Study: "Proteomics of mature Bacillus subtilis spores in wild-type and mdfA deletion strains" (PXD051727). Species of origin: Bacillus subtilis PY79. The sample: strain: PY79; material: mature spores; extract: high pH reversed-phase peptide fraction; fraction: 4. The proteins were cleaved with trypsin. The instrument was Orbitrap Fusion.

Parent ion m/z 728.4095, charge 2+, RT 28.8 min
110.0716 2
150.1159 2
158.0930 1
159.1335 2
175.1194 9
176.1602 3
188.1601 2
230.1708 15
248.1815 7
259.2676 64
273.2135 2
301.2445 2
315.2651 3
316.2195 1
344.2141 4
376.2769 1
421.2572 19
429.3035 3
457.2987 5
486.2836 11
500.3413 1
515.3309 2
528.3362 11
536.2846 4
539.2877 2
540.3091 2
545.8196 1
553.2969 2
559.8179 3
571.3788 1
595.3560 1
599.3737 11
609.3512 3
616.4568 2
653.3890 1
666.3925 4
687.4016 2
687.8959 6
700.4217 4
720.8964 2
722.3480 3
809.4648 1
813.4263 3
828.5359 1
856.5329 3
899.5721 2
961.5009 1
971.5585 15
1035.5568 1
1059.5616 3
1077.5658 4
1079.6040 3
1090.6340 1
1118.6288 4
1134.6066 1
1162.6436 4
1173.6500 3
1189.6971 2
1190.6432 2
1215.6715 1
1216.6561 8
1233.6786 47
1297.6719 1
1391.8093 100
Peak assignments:
175.1194 → y1 +R
421.2572 → y3 +FV
536.2846 → y4 +D
722.3480 → y6 +GE
1079.6040 → y7 +K[TMT6plex]
540.3091 → y7(2+)
1035.5568 → b5
158.0930 → y1-17
856.5329 → b4-64
971.5585 → b5-64
1118.6288 → b6-64
230.1708 → tag ion
Rank 1: [TMT6plex]-M[Oxidation]K[TMT6plex]GEDFVR
Confidence: very likely, 90%
PTMs: a TMT 6/10/11-plex tag on the N-terminus, oxidation on M1 and a TMT 6/10/11-plex tag on K2
Elemental formula: C58[13C]8H108N14[15N]2O18S
Share of listed intensity explained: 18%
Bonds covered: 5 of 7
Protein: Methionyl-tRNA formyltransferase (fmt, P94463)
Residues: 293-300
Protein's organism: Bacillus subtilis
Order not shown by the fragments: G3-E4, F6-V7